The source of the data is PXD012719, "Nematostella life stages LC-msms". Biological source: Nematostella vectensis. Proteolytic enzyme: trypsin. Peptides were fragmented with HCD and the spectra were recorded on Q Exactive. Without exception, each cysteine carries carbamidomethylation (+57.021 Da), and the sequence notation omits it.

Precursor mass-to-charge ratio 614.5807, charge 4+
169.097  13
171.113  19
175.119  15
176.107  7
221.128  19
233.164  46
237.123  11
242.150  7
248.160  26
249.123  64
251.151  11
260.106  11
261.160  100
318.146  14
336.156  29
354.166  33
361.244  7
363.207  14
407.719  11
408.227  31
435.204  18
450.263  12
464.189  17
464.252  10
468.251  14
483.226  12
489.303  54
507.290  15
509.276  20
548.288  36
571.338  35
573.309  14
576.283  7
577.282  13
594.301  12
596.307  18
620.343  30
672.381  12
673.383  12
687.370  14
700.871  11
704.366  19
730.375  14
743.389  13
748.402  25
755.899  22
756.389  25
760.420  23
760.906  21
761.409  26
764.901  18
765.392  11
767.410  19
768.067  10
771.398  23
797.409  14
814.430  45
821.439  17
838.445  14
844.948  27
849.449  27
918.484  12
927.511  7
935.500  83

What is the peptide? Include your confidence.
KKELDEAIQNTHLPAFMGALTK, 0.99

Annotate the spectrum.
242.150: GAL internal, 248.160: y2, 260.106: MGA internal, 361.244: y3, 407.719: b7(2+), 468.251: y9(2+), 489.303: y5, 620.343: y6, 700.871: y13(2+), 704.366: b12(2+), 743.389: b6, 755.899: y14-18(2+), 756.389: y14-17(2+), 760.906: b13(2+), 761.409: b13(2+)+i, 764.901: y14(2+), 767.410: y7, 797.409: b7-17, 814.430: b7, 821.439: y15(2+), 838.445: y8, 844.948: b15(2+), 918.484: b16(2+), 927.511: b8, 935.500: y9